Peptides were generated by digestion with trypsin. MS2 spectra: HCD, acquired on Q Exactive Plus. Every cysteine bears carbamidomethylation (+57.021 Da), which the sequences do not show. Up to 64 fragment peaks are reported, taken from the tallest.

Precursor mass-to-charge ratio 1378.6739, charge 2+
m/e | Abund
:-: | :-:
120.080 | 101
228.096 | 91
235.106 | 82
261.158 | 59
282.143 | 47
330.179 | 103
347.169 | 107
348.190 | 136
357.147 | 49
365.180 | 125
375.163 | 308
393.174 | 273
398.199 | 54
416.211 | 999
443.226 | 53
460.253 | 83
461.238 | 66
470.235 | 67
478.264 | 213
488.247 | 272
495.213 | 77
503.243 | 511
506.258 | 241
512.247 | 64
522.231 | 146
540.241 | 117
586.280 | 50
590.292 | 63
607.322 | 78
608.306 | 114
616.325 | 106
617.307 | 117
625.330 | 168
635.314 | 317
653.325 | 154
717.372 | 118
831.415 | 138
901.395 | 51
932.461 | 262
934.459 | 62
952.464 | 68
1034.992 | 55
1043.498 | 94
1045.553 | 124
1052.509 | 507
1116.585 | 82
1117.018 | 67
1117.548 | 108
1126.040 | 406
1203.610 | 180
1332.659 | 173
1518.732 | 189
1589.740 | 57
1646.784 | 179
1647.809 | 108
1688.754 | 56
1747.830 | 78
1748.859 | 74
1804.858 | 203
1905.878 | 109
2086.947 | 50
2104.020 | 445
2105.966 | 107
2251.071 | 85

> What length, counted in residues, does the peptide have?
Length: 27 residues.

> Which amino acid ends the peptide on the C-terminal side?
Residue: lysine (K).

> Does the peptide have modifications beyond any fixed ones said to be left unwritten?
No, there is none to report.

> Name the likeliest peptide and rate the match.
GTSFIFPTTGTGAWESALTNTLSPGDK
Certainty: very strong, 99%

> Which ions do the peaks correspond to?
120.080: imm F; 228.096: b3-H2O; 235.106: SF internal; 261.158: FI internal; 330.179: SFI-H2O internal; 348.190: SFI internal; 365.180: a4; 375.163: b4-H2O; 393.174: b4; 398.199: y4-H2O; 416.211: y4; 478.264: a5; 488.247: b5-H2O; 503.243: y5; 506.258: b5; 616.325: y6; 625.330: a6; 635.314: b6-H2O; 653.325: b6; 717.372: y7; 831.415: y8; 932.461: y9; 934.459: b9-H2O; 952.464: b9; 1043.498: y21-H2O 2+; 1045.553: y10; 1052.509: y21 2+; 1116.585: y11; 1126.040: y22 2+; 1203.610: y12; 1332.659: y13; 1518.732: y14; 1646.784: y16; 1747.830: y17; 1804.858: y18; 2104.020: y21; 2251.071: y22

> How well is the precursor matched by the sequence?
Calculated m/z 1378.6743 implies an error of -0.3 ppm.

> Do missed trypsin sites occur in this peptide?
No.

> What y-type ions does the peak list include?
y4, y5, y6, y7, y8, y9, y10, y11, y12, y13, y14, y16, y17, y18, y21 and y22.